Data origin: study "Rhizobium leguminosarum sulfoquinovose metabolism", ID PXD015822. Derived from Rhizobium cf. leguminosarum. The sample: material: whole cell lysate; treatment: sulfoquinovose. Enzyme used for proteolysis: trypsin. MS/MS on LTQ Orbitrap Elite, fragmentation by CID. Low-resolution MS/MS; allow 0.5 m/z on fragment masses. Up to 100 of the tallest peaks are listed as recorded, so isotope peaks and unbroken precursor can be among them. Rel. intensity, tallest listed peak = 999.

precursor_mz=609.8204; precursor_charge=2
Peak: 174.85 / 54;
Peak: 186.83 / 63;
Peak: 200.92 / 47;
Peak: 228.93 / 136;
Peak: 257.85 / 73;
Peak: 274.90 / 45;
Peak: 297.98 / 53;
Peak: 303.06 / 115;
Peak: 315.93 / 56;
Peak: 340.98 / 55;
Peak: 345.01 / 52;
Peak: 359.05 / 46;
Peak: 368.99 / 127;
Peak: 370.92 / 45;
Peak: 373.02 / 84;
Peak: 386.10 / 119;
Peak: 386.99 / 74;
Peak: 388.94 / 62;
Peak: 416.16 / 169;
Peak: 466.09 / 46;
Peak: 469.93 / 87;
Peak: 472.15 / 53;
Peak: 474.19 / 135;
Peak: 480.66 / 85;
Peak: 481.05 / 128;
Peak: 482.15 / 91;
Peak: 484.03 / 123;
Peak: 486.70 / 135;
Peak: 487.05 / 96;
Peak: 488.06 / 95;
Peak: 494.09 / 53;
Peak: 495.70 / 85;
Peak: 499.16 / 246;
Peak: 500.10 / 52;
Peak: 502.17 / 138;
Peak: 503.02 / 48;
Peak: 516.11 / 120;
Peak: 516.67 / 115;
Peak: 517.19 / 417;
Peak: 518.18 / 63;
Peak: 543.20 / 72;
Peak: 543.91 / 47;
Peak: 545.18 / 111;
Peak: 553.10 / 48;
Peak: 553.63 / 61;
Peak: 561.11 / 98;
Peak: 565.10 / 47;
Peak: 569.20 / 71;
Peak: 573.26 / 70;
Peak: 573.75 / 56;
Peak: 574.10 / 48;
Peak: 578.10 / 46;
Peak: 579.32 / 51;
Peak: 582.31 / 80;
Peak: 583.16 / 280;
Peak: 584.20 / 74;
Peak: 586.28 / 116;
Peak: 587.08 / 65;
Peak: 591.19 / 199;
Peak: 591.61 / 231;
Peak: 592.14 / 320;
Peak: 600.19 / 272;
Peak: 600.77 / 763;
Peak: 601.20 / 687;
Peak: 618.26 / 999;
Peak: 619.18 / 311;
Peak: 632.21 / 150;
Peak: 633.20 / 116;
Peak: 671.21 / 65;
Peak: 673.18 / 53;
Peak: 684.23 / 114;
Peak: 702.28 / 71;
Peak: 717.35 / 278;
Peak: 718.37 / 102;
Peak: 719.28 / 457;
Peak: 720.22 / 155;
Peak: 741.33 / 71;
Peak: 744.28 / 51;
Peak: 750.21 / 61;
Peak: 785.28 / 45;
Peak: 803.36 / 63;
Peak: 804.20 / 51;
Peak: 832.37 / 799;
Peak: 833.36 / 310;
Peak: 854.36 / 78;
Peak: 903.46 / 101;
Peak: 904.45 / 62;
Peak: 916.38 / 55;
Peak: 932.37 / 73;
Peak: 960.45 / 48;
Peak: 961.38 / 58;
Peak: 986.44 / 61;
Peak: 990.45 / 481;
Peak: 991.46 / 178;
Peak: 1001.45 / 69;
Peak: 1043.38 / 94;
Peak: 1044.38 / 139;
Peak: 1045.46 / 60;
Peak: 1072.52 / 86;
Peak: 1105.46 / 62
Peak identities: b2 228.93, b3-18 297.98, y2 303.06, y3 416.16, a5 474.19, b5-18 484.03, y9^2+ 495.70, b5 502.17, b5 M+1 503.02, y4 517.19, y4 M+1 518.18, b6-18 583.16, b6-18 M+1 584.20, precursor-18^2+ 600.77, y5 618.26, y5 M+1 619.18, b7-18 684.23, b7 702.28, y6 717.35, y6 M+1 718.37, b8-18 785.28, b8 803.36, y7 832.37, y7 M+1 833.36, y8 903.46, y8 M+1 904.45, b9 916.38, y9 990.45, y9 M+1 991.46, b10 1044.38, b10 M+1 1045.46, y10 1105.46
Top candidate: IDSADVTTLQR - 0.99
Modifications: none
Cleavages seen: 10 of 10
Order not shown by the fragments: none